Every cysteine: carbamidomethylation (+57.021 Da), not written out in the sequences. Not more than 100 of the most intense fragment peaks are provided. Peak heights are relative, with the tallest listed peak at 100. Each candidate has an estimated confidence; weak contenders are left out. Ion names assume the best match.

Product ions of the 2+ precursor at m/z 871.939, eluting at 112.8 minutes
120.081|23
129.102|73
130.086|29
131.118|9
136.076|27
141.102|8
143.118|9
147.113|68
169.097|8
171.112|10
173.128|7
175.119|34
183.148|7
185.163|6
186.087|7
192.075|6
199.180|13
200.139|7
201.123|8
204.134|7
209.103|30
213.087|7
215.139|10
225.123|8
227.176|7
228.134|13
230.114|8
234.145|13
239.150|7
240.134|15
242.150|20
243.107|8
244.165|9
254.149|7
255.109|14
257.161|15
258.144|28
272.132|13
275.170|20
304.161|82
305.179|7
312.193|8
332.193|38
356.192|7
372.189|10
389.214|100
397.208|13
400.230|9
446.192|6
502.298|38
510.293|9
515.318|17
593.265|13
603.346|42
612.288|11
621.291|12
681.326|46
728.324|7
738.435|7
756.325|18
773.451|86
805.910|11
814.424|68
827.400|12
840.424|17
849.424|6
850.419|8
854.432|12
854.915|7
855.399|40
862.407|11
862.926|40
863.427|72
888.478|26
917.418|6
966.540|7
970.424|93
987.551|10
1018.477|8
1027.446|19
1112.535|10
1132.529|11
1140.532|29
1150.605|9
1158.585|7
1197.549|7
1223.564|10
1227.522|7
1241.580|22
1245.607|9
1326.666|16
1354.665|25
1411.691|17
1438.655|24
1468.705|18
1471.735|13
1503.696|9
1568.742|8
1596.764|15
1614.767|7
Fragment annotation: 147.113: y1, 275.170: y2, 332.193: y3, 389.214: y4, 502.298: y5, 603.346: y6, 773.451: y8, 888.478: y9, 987.551: y10, 1150.605: y11, 1471.735: y14, 814.424: y15(2+), 272.132: b2, 593.265: b5, 756.325: b6, 855.399: b7, 970.424: b8, 1027.446: b9, 1140.532: b10, 1241.580: b11, 621.291: b11(2+), 1354.665: b12, 1411.691: b13, 1468.705: b14, 1596.764: b15, 129.102: y1-H2O, 130.086: y1-NH3, 257.161: y2-H2O, 258.144: y2-NH3, 372.189: y4-NH3, 805.910: y15-NH3(2+), 255.109: b2-NH3, 1223.564: b11-H2O, 612.288: b11-H2O(2+), 827.400: a7, 1112.535: a10, 1326.666: a12, 862.926: parent-H2O(2+), 863.427: parent-NH3(2+), 143.118: internal-GL-CO, 171.112: internal-GL, 186.087: internal-GQ, 215.139: internal-LT, 228.134: internal-LGG, 243.107: internal-GGQ, 356.192: internal-LGGQ, 120.081: imm. F, 136.076: imm. Y
Proposed peptide: DRSSFYVN[+0.9840]GLTLGGQK 99%
Modifications: deamidation on N8 | Chemical formula: C76H119N21O26 | Monoisotopic mass: 1741.8635 Da | Share of listed intensity explained: 67% | Cleavages seen: 13 of 15 | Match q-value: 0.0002 | Protein's organism: Homo sapiens | Precursor neutral mass: 1741.863 Da | Order taken from the database: S3-F5

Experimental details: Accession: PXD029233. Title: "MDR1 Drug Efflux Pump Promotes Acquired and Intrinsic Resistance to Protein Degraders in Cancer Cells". The sample analysed here came from Homo sapiens. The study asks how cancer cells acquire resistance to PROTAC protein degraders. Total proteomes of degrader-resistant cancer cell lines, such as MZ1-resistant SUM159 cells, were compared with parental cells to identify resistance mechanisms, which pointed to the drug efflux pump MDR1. The sample: strain: SUM159; material: cancer cells; resistance: MZ1-resistant; extract: total proteome. Protease for the digest: trypsin. Which fragmentation method? HCD.